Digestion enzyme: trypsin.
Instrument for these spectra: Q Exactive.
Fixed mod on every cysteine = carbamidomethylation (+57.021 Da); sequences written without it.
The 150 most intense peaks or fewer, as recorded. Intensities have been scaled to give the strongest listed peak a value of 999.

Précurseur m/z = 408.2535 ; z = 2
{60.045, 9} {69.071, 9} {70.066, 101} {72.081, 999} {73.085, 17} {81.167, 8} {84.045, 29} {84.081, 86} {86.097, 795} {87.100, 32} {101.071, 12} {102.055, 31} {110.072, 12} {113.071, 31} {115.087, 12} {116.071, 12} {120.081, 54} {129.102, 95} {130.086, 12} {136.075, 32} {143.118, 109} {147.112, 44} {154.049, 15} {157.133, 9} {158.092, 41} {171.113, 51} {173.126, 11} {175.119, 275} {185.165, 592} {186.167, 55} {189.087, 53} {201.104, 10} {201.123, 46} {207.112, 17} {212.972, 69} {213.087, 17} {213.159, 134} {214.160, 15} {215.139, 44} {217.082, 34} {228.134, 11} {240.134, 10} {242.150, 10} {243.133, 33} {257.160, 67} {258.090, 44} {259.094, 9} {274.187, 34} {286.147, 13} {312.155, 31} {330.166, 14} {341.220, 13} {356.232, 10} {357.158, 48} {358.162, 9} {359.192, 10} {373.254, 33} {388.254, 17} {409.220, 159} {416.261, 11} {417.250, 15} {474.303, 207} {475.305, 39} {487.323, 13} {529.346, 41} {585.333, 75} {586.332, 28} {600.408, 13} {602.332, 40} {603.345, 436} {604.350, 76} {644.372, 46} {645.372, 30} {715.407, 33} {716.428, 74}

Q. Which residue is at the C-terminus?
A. R = arginine.

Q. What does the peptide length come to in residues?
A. Residues: 7.

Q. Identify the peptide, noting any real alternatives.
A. VLETVVR
Est. probability: 99%

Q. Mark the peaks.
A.
72.081 → immonium V
86.097 → immonium L/I
185.165 → a2
603.345 → y5
175.119 → y1
474.303 → y4
213.159 → b2
604.350 → y5 isotope
585.333 → y5-H2O
716.428 → y6
257.160 → y2-NH3
186.167 → a2 isotope
201.123 → internal TV
215.139 → internal LE-CO
158.092 → y1-NH3
475.305 → y4 isotope
274.187 → y2
373.254 → y3
243.133 → internal LE
87.100 → immonium L/I isotope
102.055 → immonium E
312.155 → internal ETV-H2O
84.045 → immonium E-H2O
586.332 → y5-H2O isotope
73.085 → immonium V isotope
214.160 → b2 isotope
330.166 → internal ETV
356.232 → y3-NH3

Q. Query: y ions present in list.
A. y1, y2, y3, y4, y5 and y6.